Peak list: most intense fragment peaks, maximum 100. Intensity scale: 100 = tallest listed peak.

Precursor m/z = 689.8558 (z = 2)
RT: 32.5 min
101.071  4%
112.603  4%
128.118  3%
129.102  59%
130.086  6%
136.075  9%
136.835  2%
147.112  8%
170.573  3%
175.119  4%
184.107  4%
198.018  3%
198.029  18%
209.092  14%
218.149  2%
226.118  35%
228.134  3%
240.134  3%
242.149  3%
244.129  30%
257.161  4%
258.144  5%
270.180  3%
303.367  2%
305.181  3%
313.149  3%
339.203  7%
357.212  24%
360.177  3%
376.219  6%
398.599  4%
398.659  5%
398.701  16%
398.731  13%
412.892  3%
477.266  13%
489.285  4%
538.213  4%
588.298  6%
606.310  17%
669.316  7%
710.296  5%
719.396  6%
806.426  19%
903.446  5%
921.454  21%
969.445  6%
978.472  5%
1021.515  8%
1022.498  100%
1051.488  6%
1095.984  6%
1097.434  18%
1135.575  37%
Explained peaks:
y1 +K	147.112
y3 +TQ	376.219
y4 +T	477.266
y5 +E	606.310
y6 +I	719.396
y7 +S	806.426
y8 +D	921.454
y9 +T	1022.498
y10 +I	1135.575
b2 +DK	244.129
b3 +I	357.212
y1-18	129.102
y1-17	130.086
y2-18	257.161
y2-17	258.144
y5-18	588.298
y8-18	903.446
b2-18	226.118
b3-18	339.203
immonium Q	101.071
Matches:
- DKITDSIETTQK	confident, 99%
PTMs: none; Share of listed intensity explained: 67%; Bond coverage: 9 of 11; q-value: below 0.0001; Protein match: Putative prefoldin subunit (G4VL14); Location: 82-93; Observed mass: 1377.697 Da; Residues the ladder does not order: D1-K2, T10-Q11

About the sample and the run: The sample material stems from Schistosoma mansoni. Experimental condition: material: esophageal fragment of adult worm; time: adult, 45 days after mouse infection. Digestion protease: trypsin. Spectra were acquired on Q Exactive HF.